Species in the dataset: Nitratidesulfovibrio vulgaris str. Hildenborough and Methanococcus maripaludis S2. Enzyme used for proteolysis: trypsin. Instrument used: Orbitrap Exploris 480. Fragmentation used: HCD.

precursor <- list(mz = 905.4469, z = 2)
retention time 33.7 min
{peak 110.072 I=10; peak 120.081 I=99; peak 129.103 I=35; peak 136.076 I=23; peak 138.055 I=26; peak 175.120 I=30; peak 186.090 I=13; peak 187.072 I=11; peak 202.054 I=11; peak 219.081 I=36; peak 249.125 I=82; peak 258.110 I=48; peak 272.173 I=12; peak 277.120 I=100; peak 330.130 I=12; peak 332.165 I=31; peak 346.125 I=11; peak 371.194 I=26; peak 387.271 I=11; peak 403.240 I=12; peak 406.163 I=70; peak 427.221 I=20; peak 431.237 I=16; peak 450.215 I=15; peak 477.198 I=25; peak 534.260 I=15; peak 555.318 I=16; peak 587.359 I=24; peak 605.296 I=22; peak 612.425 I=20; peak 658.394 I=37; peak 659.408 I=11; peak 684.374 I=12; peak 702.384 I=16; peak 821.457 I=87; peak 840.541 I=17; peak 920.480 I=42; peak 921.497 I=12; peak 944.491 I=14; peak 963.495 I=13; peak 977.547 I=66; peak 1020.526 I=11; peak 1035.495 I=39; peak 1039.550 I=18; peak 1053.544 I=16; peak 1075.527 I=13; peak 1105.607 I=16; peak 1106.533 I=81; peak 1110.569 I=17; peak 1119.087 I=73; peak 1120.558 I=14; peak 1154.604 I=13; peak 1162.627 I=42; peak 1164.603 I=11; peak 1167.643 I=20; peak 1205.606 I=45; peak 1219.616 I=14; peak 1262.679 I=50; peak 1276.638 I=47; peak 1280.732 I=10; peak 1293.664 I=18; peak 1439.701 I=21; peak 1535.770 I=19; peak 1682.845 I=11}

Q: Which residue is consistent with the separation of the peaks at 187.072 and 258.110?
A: The spacing comes out at 71.038. That corresponds to alanine (A), residue mass 71.037.

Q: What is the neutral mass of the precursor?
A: Multiplying (m/z − 1.00728) by 2 gives a neutral mass of 1808.879 Da.

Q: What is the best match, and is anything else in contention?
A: DAALYAVADGTQLASGMR - very strong

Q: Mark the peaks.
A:
- 175.120: y1
- 450.215: y4
- 1035.495: y10
- 1106.533: y11
- 1205.606: y12
- 1276.638: y13
- 1439.701: y14
- 187.072: b2
- 258.110: b3
- 371.194: b4
- 534.260: b5
- 605.296: b6
- 1535.770: y15-NH3
- 136.076: imm Y

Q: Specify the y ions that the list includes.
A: y1, y4, y10, y11, y12, y13 and y14.

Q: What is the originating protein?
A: Type I restriction enzyme R protein N-terminal domain-containing protein (DVU_0400, Q72F15, Nitratidesulfovibrio vulgaris), residues 116 to 133.

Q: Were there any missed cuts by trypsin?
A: No.

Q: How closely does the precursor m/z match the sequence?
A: The calculated m/z equals 905.4436; accordingly, the error equals +3.6 ppm.